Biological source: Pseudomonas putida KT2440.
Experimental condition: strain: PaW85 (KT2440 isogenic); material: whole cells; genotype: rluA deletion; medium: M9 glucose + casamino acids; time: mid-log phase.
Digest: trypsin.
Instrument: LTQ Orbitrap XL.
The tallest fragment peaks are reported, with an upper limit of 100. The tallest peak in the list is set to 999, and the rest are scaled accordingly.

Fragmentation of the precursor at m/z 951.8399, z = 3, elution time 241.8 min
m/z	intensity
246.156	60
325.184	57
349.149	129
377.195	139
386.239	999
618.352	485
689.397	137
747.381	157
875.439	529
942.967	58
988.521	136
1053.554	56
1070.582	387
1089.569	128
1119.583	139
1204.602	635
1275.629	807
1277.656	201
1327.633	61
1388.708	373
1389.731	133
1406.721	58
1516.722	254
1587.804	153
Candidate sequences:
  QDGKISLSLQPVGAALADTLQEQIMAR [45%]
  QDGKLSLSLQPVGAALADTLQEQIMAR [45%]
Leucine and isoleucine cannot be told apart here.
Marked peaks, taking the likeliest candidate:
246.16: y2
325.18: int QPV
377.20: y3
386.24: int GKIS
747.38: y6
875.44: y7
988.52: y8
1053.55: b10-NH3
1070.58: b10
1089.57: y9
1204.60: y10
1275.63: y11
1388.71: y12
1587.80: y15